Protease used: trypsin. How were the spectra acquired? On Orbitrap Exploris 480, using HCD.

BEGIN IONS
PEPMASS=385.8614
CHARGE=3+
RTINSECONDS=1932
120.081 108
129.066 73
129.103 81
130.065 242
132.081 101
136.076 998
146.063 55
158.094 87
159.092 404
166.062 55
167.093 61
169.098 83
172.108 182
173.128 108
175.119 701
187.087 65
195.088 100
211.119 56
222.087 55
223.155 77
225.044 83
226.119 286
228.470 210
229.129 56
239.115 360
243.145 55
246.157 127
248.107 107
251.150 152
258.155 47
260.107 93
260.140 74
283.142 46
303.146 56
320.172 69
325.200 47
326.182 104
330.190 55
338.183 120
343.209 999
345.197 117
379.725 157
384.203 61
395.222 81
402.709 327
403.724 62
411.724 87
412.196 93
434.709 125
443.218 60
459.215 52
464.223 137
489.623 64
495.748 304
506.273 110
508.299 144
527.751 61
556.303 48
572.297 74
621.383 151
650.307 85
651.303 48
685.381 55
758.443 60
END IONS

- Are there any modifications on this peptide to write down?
  No.

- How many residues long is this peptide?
  9 amino acid residues.

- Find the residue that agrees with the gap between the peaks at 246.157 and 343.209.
  Peak-to-peak difference 97.052; matches proline (P), residue mass 97.053.

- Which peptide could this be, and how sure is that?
  THPQWYPAR
Certainty: firm, 99%
Other possibilities: none found

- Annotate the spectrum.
  * 343.209 = y3+
* 136.076 = immonium Y
* 175.119 = y1+
* 159.092 = immonium W
* 239.115 = b2+
* 226.119 = internal PQ
* 172.108 = y3++
* 464.223 = b4+
* 246.157 = y2+
* 506.273 = y4+
* 326.182 = y3-NH3+
* 412.196 = internal PQW
* 158.094 = y1-NH3+
* 650.307 = b5+
* 169.098 = internal PA
* 229.129 = y2-NH3+
* 211.119 = a2+
* 325.200 = y3-H2O+

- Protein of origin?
  Very-long-chain enoyl-CoA reductase (TECR, Q9NZ01), residues 39 to 47.

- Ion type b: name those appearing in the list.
  b2, b4 and b5.